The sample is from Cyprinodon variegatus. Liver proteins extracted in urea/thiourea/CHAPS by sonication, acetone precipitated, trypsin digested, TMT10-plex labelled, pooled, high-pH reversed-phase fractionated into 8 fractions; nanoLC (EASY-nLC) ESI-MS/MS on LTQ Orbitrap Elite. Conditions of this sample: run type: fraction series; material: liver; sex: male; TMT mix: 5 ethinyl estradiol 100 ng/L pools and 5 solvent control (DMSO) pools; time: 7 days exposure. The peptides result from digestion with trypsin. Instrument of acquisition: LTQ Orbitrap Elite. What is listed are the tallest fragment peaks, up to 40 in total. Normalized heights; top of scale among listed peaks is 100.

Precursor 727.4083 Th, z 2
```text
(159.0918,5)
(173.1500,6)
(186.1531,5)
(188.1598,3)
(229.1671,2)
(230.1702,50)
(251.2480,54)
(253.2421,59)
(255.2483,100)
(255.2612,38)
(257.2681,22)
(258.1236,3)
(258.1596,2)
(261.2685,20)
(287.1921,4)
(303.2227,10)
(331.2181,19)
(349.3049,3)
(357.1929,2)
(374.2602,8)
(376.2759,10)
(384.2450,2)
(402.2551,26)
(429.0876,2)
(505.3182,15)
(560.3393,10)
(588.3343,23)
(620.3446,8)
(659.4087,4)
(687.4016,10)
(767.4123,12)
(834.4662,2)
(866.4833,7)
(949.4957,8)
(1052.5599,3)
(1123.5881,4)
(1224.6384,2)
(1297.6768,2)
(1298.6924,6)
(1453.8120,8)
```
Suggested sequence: [+229.1629]-TAWVFDEK[+229.1629] (0.99)
Modified residues: a TMT 6/10/11-plex tag on the N-terminus and a TMT 6/10/11-plex tag on K8 | Explained intensity: 42% | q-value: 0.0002 | Source protein: Eukaryotic translation initiation factor 2 subunit 1 (A0A3Q2DRD9) | Position in protein: 134-141
Fragment annotation:
230.1702 tag ion
402.2551 b2
588.3343 b3
331.2181 b1
505.3182 y2
767.4123 y4
376.2759 y1
560.3393 a3
687.4016 b4
303.2227 a1
374.2602 a2
620.3446 y3
1453.8120 precursor
949.4957 b6
866.4833 y5
159.0918 Imm-W
1123.5881 y7
659.4087 a4
1052.5599 y6
834.4662 b5
384.2450 b2-H2O
357.1929 internal AWV